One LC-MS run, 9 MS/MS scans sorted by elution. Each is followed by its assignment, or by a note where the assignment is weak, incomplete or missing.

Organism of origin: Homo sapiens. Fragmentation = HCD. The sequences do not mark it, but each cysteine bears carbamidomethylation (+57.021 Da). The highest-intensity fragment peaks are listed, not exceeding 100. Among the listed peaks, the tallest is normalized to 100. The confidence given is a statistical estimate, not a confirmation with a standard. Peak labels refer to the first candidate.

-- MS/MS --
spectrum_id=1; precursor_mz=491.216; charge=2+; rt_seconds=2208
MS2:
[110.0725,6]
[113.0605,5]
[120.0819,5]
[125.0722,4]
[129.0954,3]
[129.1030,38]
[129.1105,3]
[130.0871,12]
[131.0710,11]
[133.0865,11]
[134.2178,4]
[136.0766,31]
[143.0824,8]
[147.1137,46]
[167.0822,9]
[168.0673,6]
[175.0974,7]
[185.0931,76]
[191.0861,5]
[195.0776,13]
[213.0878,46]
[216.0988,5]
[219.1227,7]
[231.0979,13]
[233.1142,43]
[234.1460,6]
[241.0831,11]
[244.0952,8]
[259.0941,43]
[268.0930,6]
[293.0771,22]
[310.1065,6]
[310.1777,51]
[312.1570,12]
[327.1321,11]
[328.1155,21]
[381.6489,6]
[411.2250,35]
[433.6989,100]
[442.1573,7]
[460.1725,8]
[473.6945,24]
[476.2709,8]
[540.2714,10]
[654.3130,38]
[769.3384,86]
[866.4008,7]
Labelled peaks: 147.1137 [y1], 310.1777 [y2], 411.2250 [y3], 540.2714 [y4], 654.3130 [y5], 769.3384 [y6], 866.4008 [y7], 433.6989 [y7(2+)], 213.0878 [b2], 328.1155 [b3], 442.1573 [b4], 129.1030 [y1-H2O], 130.0871 [y1-NH3], 195.0776 [b2-H2O], 310.1065 [b3-H2O], 185.0931 [a2], 216.0988 [internal-NE-CO], 231.0979 [internal-ET], 244.0952 [internal-NE], 327.1321 [internal-PDN], 460.1725 [internal-DNET], 136.0766 [imm(Y)]
Top candidate: DPDNETYK
Est. probability: 0.99

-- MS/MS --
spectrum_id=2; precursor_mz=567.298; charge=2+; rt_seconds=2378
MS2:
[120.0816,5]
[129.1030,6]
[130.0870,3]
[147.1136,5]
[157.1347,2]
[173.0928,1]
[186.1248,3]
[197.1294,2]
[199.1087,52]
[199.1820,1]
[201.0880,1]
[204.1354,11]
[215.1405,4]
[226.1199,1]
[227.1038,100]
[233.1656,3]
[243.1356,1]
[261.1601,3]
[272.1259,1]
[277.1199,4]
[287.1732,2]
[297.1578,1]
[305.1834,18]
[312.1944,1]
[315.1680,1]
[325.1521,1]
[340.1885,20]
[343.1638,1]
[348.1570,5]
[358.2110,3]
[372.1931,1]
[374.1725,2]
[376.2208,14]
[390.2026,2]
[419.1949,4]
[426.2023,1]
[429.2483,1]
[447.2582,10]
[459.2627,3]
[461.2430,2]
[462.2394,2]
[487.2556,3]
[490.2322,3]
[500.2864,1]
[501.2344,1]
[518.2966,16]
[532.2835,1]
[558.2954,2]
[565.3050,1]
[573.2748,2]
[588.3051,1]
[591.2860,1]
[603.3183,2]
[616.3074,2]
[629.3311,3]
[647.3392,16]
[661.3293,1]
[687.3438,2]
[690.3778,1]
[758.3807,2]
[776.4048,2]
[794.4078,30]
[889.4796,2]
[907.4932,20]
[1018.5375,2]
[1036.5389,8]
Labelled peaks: 147.1136 [y1], 204.1354 [y2], 305.1834 [y3], 376.2208 [y4], 447.2582 [y5], 518.2966 [y6], 647.3392 [y7], 794.4078 [y8], 907.4932 [y9], 1036.5389 [y10], 227.1038 [b2], 340.1885 [b3], 487.2556 [b4], 616.3074 [b5], 687.3438 [b6], 758.3807 [b7], 129.1030 [y1-H2O], 130.0870 [y1-NH3], 186.1248 [y2-H2O], 287.1732 [y3-H2O], 358.2110 [y4-H2O], 429.2483 [y5-H2O], 500.2864 [y6-H2O], 629.3311 [y7-H2O], 315.1680 [y7-H2O(2+)], 776.4048 [y8-H2O], 889.4796 [y9-H2O], 199.1087 [a2], 312.1944 [a3], 459.2627 [a4], 588.3051 [a5], 558.2954 [p-H2O(2+)], 173.0928 [internal-AT], 201.0880 [internal-EA], 215.1405 [internal-EI-CO], 233.1656 [internal-IF-CO], 243.1356 [internal-EI], 261.1601 [internal-IF], 272.1259 [internal-EAA], 277.1199 [internal-FE], 343.1638 [internal-EAAA], 348.1570 [internal-FEA], 372.1931 [internal-EIF-H2O], 390.2026 [internal-EIF], 419.1949 [internal-FEAA], 461.2430 [internal-IFEA], 120.0816 [imm(F)]
Top candidate: PEIFEAAATGK
Est. probability: 0.99

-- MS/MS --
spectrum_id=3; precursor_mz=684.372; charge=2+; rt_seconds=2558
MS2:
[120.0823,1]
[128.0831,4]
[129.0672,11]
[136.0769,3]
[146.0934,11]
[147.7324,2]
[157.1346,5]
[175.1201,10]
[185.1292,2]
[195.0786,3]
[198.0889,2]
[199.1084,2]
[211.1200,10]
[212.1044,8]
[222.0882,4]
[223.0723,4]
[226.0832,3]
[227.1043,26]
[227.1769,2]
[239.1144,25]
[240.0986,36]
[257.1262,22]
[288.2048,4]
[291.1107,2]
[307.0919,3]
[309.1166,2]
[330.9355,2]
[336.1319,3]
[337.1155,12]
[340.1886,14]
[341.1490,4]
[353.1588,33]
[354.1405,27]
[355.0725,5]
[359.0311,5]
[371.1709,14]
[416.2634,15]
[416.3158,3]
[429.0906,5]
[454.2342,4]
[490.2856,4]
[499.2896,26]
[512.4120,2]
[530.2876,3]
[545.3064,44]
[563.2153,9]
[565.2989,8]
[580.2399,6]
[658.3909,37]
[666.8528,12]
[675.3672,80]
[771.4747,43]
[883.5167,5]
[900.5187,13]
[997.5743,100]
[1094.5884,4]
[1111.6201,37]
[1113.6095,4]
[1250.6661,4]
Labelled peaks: 175.1201 [y1], 288.2048 [y2], 416.2634 [y3], 545.3064 [y4], 658.3909 [y5], 771.4747 [y6], 900.5187 [y7], 997.5743 [y8], 499.2896 [y8(2+)], 1111.6201 [y9], 257.1262 [b2], 371.1709 [b3], 490.2856 [y8-H2O(2+)], 1094.5884 [y9-NH3], 239.1144 [b2-H2O], 240.0986 [b2-NH3], 353.1588 [b3-H2O], 354.1405 [b3-NH3], 580.2399 [b5-NH3], 675.3672 [p-H2O(2+)], 199.1084 [internal-PE-CO], 212.1044 [internal-NP], 227.1043 [internal-PE], 227.1769 [internal-LI], 340.1886 [internal-PEL], 341.1490 [internal-NPE], 454.2342 [internal-NPEL]
Top candidate: QQNPELIEQLR
Est. probability: 0.99

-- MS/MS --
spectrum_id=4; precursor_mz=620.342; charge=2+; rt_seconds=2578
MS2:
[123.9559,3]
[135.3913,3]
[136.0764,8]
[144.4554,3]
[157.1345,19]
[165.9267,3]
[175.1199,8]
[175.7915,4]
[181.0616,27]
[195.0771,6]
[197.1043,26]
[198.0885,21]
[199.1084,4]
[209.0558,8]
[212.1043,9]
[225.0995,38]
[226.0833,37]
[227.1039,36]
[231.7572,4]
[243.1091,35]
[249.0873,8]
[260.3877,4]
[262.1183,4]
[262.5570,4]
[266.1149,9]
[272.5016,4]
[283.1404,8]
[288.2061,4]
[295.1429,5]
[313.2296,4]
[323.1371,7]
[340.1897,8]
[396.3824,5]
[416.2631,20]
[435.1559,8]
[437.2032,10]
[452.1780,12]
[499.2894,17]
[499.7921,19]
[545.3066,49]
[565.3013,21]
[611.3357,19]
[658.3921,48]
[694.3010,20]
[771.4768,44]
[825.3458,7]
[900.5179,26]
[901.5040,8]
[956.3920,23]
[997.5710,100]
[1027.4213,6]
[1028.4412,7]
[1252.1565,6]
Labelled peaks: 175.1199 [y1], 288.2061 [y2], 416.2631 [y3], 545.3066 [y4], 658.3921 [y5], 771.4768 [y6], 900.5179 [y7], 997.5710 [y8], 499.2894 [y8(2+)], 243.1091 [b2], 225.0995 [b2-H2O], 226.0833 [b2-NH3], 323.1371 [b3-NH3], 452.1780 [b4-NH3], 611.3357 [p-H2O(2+)], 199.1084 [internal-PE-CO], 212.1043 [internal-NP], 227.1039 [internal-PE], 340.1897 [internal-PEL], 499.7921 [y8(2+) isotope]
Top candidate: QNPELIEQLR
Est. probability: 0.99

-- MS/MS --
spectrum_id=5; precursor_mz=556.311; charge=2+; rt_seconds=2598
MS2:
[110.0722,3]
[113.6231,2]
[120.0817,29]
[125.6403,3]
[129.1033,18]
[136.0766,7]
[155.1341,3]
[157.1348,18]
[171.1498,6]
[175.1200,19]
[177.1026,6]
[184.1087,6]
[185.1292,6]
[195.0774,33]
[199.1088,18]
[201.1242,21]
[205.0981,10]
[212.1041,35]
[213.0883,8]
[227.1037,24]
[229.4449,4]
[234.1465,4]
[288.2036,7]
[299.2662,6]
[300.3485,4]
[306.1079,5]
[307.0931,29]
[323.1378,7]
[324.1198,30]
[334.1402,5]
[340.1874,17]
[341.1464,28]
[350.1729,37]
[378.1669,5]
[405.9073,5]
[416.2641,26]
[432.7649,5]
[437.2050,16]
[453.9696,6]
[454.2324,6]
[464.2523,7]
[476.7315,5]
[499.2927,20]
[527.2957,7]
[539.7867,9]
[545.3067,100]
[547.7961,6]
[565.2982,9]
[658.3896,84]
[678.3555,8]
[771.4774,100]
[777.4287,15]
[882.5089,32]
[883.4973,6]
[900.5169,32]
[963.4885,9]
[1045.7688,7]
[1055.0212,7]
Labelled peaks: 175.1200 [y1], 288.2036 [y2], 416.2641 [y3], 545.3067 [y4], 658.3896 [y5], 771.4774 [y6], 900.5169 [y7], 499.2927 [y8(2+)], 212.1041 [b2], 341.1464 [b3], 454.2324 [b4], 527.2957 [y4-H2O], 882.5089 [y7-H2O], 883.4973 [y7-NH3], 195.0774 [b2-NH3], 323.1378 [b3-H2O], 324.1198 [b3-NH3], 437.2050 [b4-NH3], 678.3555 [b6-H2O], 184.1087 [a2], 547.7961 [p-NH3(2+)], 199.1088 [internal-PE-CO], 227.1037 [internal-PE], 340.1874 [internal-PEL]
Top candidate: NPELIEQLR
Est. probability: 0.99

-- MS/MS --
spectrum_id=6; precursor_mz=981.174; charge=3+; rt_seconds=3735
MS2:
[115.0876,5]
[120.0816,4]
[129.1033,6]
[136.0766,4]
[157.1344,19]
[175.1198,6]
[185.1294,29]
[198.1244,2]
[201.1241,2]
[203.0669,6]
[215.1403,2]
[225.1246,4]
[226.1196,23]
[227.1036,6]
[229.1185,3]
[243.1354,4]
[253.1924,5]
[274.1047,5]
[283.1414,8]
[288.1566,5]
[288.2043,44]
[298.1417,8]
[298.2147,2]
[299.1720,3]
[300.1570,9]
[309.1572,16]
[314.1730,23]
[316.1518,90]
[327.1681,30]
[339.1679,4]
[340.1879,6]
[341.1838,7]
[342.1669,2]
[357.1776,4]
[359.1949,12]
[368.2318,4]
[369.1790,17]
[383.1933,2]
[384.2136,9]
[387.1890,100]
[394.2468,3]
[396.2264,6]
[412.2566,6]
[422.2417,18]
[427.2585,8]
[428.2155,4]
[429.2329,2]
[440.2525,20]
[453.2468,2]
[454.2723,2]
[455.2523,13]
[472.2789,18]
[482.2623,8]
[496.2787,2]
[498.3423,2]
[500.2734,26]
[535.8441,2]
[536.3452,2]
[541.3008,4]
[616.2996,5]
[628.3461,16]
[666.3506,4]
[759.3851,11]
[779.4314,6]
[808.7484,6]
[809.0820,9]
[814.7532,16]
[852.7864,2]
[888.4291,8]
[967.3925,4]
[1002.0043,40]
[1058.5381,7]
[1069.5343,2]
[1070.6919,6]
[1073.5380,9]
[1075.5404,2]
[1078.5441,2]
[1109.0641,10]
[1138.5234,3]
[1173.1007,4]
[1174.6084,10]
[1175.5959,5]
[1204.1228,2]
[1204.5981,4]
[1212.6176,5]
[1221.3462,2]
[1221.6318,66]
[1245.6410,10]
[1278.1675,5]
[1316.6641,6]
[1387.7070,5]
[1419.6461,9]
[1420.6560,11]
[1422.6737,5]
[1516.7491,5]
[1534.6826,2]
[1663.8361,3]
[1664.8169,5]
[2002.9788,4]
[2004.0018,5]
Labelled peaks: 175.1198 [y1], 288.2043 [y2], 628.3461 [y5], 759.3851 [y6], 888.4291 [y7], 1073.5380 [y9], 1245.6410 [y11], 1316.6641 [y12], 1387.7070 [y13], 1516.7491 [y14], 1002.0043 [y18(2+)], 1058.5381 [y19(2+)], 1109.0641 [y20(2+)], 1173.1007 [y21(2+)], 1221.6318 [y22(2+)], 1278.1675 [y23(2+)], 203.0669 [b2], 316.1518 [b3], 387.1890 [b4], 500.2734 [b5], 1212.6176 [y22-H2O(2+)], 298.1417 [b3-H2O], 369.1790 [b4-H2O], 482.2623 [b5-H2O], 288.1566 [a3], 359.1949 [a4], 472.2789 [a5], 157.1344 [internal-LA-CO], 185.1294 [internal-LA], 198.1244 [internal-PQ-CO], 201.1241 [internal-DL-CO], 215.1403 [internal-TL], 225.1246 [internal-EI-H2O], 226.1196 [internal-PQ], 227.1036 [internal-PE], 229.1185 [internal-DL], 243.1354 [internal-EI], 298.2147 [internal-LAL], 300.1570 [internal-DLA], 309.1572 [internal-PQT-H2O], 327.1681 [internal-PQT], 340.1879 [internal-LPE], 357.1776 [internal-QDL], 440.2525 [internal-LPQT], 616.2996 [internal-PEIFE], 666.3506 [internal-PQTLPE], 120.0816 [imm(F)]
Top candidate: SDLALPQTLPEIFEAAATGKEMPQDLR
Est. probability: 0.99

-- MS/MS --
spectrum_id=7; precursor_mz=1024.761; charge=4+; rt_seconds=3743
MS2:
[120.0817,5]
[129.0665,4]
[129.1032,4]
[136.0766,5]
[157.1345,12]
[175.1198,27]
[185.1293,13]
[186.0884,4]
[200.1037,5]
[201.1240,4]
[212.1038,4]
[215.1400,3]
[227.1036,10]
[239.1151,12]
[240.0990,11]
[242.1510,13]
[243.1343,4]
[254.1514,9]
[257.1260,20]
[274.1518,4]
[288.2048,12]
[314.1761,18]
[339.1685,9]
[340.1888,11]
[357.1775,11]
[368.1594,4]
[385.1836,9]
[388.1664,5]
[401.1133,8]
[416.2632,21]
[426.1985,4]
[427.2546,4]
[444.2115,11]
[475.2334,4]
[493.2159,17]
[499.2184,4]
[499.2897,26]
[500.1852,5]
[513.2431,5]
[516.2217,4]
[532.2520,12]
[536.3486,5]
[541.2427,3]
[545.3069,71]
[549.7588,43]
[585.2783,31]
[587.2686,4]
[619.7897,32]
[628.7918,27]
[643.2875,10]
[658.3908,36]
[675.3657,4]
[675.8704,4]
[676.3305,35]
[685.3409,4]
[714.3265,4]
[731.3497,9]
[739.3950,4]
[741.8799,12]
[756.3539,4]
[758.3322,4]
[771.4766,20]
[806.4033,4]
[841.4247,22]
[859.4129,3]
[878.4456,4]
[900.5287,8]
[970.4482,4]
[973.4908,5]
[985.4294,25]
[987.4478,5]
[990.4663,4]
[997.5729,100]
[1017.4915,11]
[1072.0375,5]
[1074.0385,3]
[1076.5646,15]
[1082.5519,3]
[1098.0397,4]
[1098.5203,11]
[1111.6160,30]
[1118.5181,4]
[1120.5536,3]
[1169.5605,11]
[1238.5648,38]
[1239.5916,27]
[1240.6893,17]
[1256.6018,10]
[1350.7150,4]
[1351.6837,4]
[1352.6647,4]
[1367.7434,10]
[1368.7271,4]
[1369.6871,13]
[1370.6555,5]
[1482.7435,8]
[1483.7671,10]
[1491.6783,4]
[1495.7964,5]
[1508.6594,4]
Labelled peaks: 175.1198 [y1], 288.2048 [y2], 416.2632 [y3], 545.3069 [y4], 658.3908 [y5], 771.4766 [y6], 900.5287 [y7], 997.5729 [y8], 499.2897 [y8(2+)], 1111.6160 [y9], 1367.7434 [y11], 1495.7964 [y12], 878.4456 [y14(2+)], 357.1775 [b4], 444.2115 [b5], 756.3539 [b8], 985.4294 [b10], 1098.5203 [b11], 1169.5605 [b12], 1482.7435 [b15], 1350.7150 [y11-NH3], 675.3657 [y11-H2O(2+)], 739.3950 [y12-H2O(2+)], 339.1685 [b4-H2O], 426.1985 [b5-H2O], 1238.5648 [b13-H2O], 129.0665 [internal-AG], 157.1345 [internal-LA-CO], 185.1293 [internal-LA], 186.0884 [internal-GQ], 200.1037 [internal-QA], 201.1240 [internal-SL], 212.1038 [internal-NP], 215.1400 [internal-EL-CO], 227.1036 [internal-PE], 242.1510 [internal-IQ], 243.1343 [internal-EL], 257.1260 [internal-QQ], 340.1888 [internal-PEL], 385.1836 [internal-QQQ], 388.1664 [internal-MQQ], 475.2334 [internal-QQFA], 120.0817 [imm(F)], 675.8704 [y11-H2O(2+) isotope]
Top candidate: TPGTSPSQNDLASLIQAGQQFAQQ(deam)MQQQNPELIEQLR
Est. probability: 0.30
Could also be: TPGTSPSQNDLASLIQAGQQ(deam)FAQQMQQQNPELIEQLR [0.20]; TPGTSPSQNDLASLIQAGQ(deam)QFAQQMQQQNPELIEQLR [0.15]; TPGTSPSQNDLASLIQAGQQFAQ(deam)QMQQQNPELIEQLR [0.15]
These differ only in where the modification sits.

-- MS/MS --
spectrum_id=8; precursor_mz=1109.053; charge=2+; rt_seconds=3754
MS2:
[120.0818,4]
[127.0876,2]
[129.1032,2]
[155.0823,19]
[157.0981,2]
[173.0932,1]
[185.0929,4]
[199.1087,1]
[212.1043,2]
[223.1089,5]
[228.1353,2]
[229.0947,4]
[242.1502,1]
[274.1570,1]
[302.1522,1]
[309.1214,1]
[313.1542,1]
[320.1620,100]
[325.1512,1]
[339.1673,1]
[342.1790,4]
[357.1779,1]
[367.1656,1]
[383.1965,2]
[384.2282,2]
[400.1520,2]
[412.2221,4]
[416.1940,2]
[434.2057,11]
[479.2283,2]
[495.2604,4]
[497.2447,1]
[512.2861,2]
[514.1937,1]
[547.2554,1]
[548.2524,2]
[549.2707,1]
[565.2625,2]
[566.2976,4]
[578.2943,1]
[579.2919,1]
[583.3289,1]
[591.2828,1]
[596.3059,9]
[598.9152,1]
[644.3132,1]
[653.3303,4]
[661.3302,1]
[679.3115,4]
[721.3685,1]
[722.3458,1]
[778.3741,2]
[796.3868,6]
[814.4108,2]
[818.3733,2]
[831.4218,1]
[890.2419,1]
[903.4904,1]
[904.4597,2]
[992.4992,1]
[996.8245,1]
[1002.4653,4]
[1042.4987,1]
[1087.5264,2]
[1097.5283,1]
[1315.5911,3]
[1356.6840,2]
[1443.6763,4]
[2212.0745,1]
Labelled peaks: 223.1089 [y2], 320.1620 [y3], 434.2057 [y4], 548.2524 [y5], 661.3302 [y6], 831.4218 [y8], 796.3868 [b9], 1087.5264 [b12], 1315.5911 [b14], 1443.6763 [b16], 302.1522 [y3-H2O], 416.1940 [y4-H2O], 644.3132 [y6-NH3], 814.4108 [y8-NH3], 367.1656 [b4-H2O], 565.2625 [b6-H2O], 679.3115 [b8-H2O], 778.3741 [b9-H2O], 173.0932 [a2], 127.0876 [internal-PG-CO], 129.1032 [internal-GV-CO], 155.0823 [internal-PG], 157.0981 [internal-GV], 185.0929 [internal-PS], 199.1087 [internal-PT], 212.1043 [internal-NP], 228.1353 [internal-LN], 229.0947 [internal-NN], 242.1502 [internal-IAG], 313.1542 [internal-PTGG], 342.1790 [internal-LNN], 357.1779 [internal-DIAG], 383.1965 [internal-PSPT], 412.2221 [internal-PTGGV], 120.0818 [imm(F)]
Top candidate: EAPSPTGGVGSFDIAGLLNNPGF
Est. probability: 0.90

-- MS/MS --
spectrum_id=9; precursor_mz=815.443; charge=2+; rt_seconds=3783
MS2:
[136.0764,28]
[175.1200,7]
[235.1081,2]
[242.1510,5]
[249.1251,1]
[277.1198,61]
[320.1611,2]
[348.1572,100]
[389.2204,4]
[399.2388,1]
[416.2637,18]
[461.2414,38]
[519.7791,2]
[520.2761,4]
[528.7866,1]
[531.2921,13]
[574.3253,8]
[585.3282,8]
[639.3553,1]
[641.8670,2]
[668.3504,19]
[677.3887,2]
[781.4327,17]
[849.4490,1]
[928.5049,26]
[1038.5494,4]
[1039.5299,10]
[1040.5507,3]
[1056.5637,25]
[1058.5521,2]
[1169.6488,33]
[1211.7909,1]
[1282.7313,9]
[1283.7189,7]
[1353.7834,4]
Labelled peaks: 175.1200 [y1], 416.2637 [y3], 531.2921 [y4], 668.3504 [y5], 781.4327 [y6], 928.5049 [y7], 1056.5637 [y8], 528.7866 [y8(2+)], 1169.6488 [y9], 585.3282 [y9(2+)], 1282.7313 [y10], 641.8670 [y10(2+)], 677.3887 [y11(2+)], 277.1198 [b2], 348.1572 [b3], 461.2414 [b4], 574.3253 [b5], 849.4490 [b7], 399.2388 [y3-NH3], 1038.5494 [y8-H2O], 1039.5299 [y8-NH3], 519.7791 [y8-H2O(2+)], 520.2761 [y8-NH3(2+)], 249.1251 [a2], 320.1611 [a3], 235.1081 [internal-YA], 242.1510 [internal-IQ], 389.2204 [internal-IQF], 136.0764 [imm(Y)]
Top candidate: (ac)-AYAIIQFLHDQLR
Est. probability: 0.99